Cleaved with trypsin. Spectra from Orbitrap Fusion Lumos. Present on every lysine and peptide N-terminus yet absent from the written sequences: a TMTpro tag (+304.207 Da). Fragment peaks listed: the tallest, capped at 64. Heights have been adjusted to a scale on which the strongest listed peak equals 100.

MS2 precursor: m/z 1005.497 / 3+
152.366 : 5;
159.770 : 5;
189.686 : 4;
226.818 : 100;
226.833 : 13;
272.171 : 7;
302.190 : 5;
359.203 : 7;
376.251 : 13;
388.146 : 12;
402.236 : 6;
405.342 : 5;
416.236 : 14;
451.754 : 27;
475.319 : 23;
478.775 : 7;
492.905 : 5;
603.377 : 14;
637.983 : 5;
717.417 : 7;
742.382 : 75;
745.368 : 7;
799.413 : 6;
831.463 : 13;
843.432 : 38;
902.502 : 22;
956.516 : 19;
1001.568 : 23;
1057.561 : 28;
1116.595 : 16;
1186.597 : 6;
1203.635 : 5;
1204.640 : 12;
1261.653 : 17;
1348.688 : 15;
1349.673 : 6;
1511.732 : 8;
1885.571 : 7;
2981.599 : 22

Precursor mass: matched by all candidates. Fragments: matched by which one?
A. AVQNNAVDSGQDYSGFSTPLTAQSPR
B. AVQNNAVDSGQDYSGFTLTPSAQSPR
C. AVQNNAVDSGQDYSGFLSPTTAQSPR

B

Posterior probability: 99%
Marked peaks:
y2 272.171
y3 359.203
b1 376.251
internal DSGQ 388.146
b2 475.319
b3 603.377
b4 717.417
y7 742.382
b5 831.463
y8 843.432
b6 902.502
y9 956.516
b7 1001.568
y10 1057.561
b8 1116.595
b9-17 1186.597
b9 1203.635
y11 1204.640
y12 1261.653
y13 1348.688
y14 1511.732